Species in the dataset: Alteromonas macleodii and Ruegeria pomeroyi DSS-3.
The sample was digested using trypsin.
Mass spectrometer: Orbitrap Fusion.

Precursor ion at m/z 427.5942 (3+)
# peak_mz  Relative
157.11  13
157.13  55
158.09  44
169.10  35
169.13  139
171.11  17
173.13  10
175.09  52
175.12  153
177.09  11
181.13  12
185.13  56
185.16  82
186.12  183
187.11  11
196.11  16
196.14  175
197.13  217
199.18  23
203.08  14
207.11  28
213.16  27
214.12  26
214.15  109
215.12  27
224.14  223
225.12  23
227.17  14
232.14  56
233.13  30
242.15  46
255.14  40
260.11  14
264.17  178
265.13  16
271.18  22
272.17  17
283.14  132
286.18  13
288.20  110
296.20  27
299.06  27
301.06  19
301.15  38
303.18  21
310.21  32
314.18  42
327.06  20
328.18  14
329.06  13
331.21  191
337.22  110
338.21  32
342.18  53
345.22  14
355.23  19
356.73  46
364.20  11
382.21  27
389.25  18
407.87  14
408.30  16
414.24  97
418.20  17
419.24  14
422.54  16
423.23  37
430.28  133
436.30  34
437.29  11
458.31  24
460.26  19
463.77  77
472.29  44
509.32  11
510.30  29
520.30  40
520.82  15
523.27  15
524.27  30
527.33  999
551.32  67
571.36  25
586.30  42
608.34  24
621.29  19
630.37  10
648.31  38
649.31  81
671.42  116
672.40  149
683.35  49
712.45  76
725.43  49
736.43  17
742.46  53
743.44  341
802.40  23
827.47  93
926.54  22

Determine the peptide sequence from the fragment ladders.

The precursor's neutral mass is 1279.761 Da, given m/z 427.5942 and charge 3+.

With water plus a proton (19.018) as the starting point, the y ladder from the C-terminus reads:
y1 175.12: +156.10 = R
y2 232.14: +57.02 = G
y3 331.21: +99.07 = V
y4 430.28: +99.07 = V
y5 527.33: +97.05 = P
y7 712.45: +185.12 = perhaps G + K (order unknown)
y8 827.47: +115.02 = D
y9 926.54: +99.07 = V
Going from the last y ion to the whole peptide (MH+): 354.23 = an open gap

We read the b series from the N-terminus, starting from a proton (1.007):
b2 242.15: +241.14 = perhaps L/I + Q (order unknown)
b3 355.23: +113.08 = L/I

Result: <gap 241.14>LVD<gap 185.12>PVVGR, incomplete where a mass is shown. L is written for L/I.

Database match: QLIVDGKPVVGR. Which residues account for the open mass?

Gap 241.14 -> QL (241.143)
Gap 185.12 -> GK (185.116)
Calculated mass 1279.761 Da; observed 1279.761 Da.

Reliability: 0.99
Ion assignments:
157.11,y1-H2O
158.09,y1-NH3
169.13,PV-CO internal
175.12,y1
185.16,IV-CO internal
186.12,GK internal
197.13,PV internal
199.18,LI-CO internal
213.16,IV internal
214.15,a2
224.14,b2-H2O
225.12,b2-NH3
227.17,LI internal
232.14,y2
242.15,b2
264.17,y5^2
296.20,PVV internal
301.15,DGK internal
314.18,y3-NH3
331.21,y3
337.22,b3-H2O
338.21,b3-NH3
355.23,b3
356.73,y7^2
414.24,y8^2
430.28,y4
436.30,b4-H2O
463.77,y9^2
510.30,y5-NH3
527.33,y5
551.32,b5-H2O
608.34,b6-H2O
712.45,y7
736.43,b7-H2O
827.47,y8
926.54,y9